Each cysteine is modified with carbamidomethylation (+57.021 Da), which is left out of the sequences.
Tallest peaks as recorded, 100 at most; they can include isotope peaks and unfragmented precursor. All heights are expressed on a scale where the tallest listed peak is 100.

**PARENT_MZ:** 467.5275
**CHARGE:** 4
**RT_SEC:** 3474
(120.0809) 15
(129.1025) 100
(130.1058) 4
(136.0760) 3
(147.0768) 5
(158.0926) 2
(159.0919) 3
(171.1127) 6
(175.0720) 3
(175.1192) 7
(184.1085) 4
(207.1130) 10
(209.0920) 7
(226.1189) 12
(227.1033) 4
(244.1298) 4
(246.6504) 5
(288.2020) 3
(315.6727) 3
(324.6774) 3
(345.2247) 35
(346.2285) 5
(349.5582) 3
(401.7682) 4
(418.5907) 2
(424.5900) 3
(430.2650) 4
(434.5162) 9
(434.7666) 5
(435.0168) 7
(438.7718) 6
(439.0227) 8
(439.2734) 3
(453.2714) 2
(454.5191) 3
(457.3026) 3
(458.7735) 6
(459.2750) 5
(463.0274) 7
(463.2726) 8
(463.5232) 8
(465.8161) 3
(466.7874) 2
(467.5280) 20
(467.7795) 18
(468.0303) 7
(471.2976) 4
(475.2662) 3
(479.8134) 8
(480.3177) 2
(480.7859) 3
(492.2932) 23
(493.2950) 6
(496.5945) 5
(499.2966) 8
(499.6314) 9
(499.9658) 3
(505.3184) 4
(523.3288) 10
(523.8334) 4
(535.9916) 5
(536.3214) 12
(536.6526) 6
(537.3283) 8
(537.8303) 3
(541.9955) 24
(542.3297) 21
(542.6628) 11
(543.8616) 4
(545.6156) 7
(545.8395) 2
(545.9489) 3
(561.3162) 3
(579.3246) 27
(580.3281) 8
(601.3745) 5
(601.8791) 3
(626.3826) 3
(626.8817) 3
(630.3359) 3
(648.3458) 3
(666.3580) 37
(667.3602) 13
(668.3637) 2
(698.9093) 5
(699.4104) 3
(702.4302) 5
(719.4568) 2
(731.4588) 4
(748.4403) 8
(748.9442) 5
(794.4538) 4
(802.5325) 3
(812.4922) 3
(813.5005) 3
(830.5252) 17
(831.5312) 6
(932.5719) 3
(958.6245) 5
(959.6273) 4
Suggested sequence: DKKVLRGYLKSSFGLR
Match confidence: 98%
Modified residues: none | Protein match: Large ribosomal subunit protein eL6 (LOC113503104, A0A7E5WJ27) | Residues: 247-262 | Measured neutral mass: 1866.081 Da | Termini: one end was not made by the enzyme | Order not shown by the fragments: L5-Y8
Peak annotations: 120.0809 F immonium, 136.0760 Y immonium, 147.0768 SS-CO internal, 158.0926 y1-NH3, 171.1127 GL internal, 175.0720 SS internal, 175.1192 y1, 226.1189 b2-H2O, 227.1033 b2-NH3, 244.1298 b2, 246.6504 y4(2+), 288.2020 y2, 324.6774 y6-H2O(2+), 345.2247 y3, 346.2285 y3 M+1, 430.2650 b11(3+), 438.7718 y15(4+), 439.0227 y15(4+) M+1, 439.2734 y15(4+) M+2, 463.0274 precursor-H2O(4+), 463.2726 precursor-NH3(4+), 463.5232 precursor-NH3(4+) M+1, 467.5280 precursor(4+), 467.7795 precursor(4+) M+1, 468.0303 precursor(4+) M+2, 471.2976 b4, 475.2662 y4-NH3, 480.7859 b8(2+), 492.2932 y4, 493.2950 y4 M+1, 499.2966 y13(3+), 499.6314 y13(3+) M+1, 499.9658 y13(3+) M+2, 541.9955 y14(3+), 542.3297 y14(3+) M+1, 542.6628 y14(3+) M+2, 561.3162 y5-H2O, 579.3246 y5, 580.3281 y5 M+1, 601.3745 b10(2+), 601.8791 b10(2+) M+1, 648.3458 y6-H2O, 666.3580 y6, 667.3602 y6 M+1, 668.3637 y6 M+2, 698.9093 y12(2+), 699.4104 y12(2+) M+1, 748.4403 y13(2+), 748.9442 y13(2+) M+1, 794.4538 y7, 812.4922 y14(2+)

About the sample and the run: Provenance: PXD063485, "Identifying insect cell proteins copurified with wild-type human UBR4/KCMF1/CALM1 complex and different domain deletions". organism=Trichoplusia ni. Sample details: strain: High Five cells; material: purified recombinant human UBR4/KCMF1/CALM1 complex with copurified insect proteins; extract: HisTrap affinity and size-exclusion purification. enzyme=Asp-N. Setup: Orbitrap Exploris 480, HCD.